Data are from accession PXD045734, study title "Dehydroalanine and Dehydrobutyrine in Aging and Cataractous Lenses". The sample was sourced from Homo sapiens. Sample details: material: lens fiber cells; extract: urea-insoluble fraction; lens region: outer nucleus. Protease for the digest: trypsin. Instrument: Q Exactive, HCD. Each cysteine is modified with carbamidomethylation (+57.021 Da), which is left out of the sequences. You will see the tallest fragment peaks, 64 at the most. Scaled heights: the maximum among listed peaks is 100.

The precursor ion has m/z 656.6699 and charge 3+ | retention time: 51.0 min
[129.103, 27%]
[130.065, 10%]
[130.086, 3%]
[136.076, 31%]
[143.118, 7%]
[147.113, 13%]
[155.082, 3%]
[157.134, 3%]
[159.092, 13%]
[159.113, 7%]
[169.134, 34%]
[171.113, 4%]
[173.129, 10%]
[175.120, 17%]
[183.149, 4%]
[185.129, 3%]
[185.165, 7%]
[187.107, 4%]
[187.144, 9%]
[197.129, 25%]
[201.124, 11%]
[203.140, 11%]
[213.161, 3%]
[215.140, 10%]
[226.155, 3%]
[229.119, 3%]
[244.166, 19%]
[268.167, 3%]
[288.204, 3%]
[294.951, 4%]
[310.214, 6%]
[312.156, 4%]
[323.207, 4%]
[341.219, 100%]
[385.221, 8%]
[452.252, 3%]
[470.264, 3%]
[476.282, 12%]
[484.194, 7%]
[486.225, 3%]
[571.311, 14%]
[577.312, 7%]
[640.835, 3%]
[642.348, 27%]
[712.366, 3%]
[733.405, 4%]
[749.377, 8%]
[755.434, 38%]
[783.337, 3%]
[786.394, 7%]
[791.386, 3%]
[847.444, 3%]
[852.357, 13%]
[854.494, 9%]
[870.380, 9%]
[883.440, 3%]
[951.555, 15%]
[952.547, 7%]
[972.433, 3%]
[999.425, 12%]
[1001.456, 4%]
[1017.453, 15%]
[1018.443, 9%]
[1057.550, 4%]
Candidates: {"QW[+31.9898]HLEGSFPVLATEPPK": "85%"}
Molecular formula: C91H134N22O27; Explained intensity: 66%; Protein: Beta-crystallin B1 (CRYBB1, P53674); Organism: Homo sapiens; Order not shown by the fragments: Q1-H3, L4-G6
Annotation: 147.113 y1; 244.166 y2; 341.219 y3; 171.113 y3++; 470.264 y4; 571.311 y5; 642.348 y6; 755.434 y7; 854.494 y8; 951.555 y9; 476.282 y9++; 484.194 b3; 783.337 b6; 870.380 b7; 1017.453 b8; 129.103 y1-H2O; 130.086 y1-NH3; 226.155 y2-H2O; 323.207 y3-H2O; 452.252 y4-H2O; 852.357 b7-H2O; 999.425 b8-H2O; 157.134 int LA-CO; 169.134 int PV-CO; 185.129 int LA; 185.165 int VL-CO; 197.129 int PV; 213.161 int VL; 310.214 int PVL; 159.092 immonium W